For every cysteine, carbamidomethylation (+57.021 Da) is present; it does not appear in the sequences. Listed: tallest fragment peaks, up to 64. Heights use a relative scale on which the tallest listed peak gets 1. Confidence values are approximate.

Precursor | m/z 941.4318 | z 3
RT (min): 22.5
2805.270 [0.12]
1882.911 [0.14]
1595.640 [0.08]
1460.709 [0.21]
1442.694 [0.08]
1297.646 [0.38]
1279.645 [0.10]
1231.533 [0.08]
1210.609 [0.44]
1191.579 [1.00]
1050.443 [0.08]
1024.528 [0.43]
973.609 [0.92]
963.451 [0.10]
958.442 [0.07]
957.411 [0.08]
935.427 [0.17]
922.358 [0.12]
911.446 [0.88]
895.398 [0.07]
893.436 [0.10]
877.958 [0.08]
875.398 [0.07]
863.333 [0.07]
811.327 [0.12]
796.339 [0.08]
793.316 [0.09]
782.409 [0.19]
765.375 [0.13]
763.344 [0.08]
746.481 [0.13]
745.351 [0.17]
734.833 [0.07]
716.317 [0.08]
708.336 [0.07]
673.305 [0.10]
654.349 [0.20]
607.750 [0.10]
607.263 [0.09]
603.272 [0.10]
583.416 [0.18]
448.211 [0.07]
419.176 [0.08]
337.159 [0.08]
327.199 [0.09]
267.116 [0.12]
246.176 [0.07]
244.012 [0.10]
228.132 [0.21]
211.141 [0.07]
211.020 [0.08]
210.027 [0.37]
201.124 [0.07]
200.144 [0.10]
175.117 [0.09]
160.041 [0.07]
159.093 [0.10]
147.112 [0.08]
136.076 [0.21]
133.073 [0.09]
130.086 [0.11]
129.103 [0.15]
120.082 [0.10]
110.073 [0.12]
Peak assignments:
147.112: y1+
246.176: y2+
654.349: y6+
782.409: y7+
911.446: y8+
1024.528: y9+
1210.609: y10+
1297.646: y11+
1460.709: y12+
1882.911: y15+
337.159: b3+
811.327: b7+
1231.533: b10+
129.103: y1-H2O+
130.086: y1-NH3+
765.375: y7-NH3+
893.436: y8-H2O+
1279.645: y11-H2O+
1442.694: y12-H2O+
793.316: b7-H2O+
922.358: b8-H2O+
1050.443: b9-H2O+
607.263: b10-H2O++
607.750: b10-NH3++
1595.640: b13-NH3+
935.427: precursor-H2O+++
201.124: internal TV
110.073: H immonium
136.076: Y immonium
159.093: W immonium
Matches:
1. QAHETEDEKYMYSWIEQGSYTVK [strong]
Modifications: none
Calculated monoisotopic mass: 2821.2541 Da
Mass error: +6.9 ppm
Bonds covered: 13 of 22
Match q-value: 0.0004
Measured neutral mass: 2821.274 Da

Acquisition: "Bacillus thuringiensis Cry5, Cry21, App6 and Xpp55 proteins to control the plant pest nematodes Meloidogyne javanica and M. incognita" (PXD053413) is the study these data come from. Sampled organism(s): Bacillus thuringiensis. Protein digestion was performed with trypsin. Instrument used: TripleTOF 6600.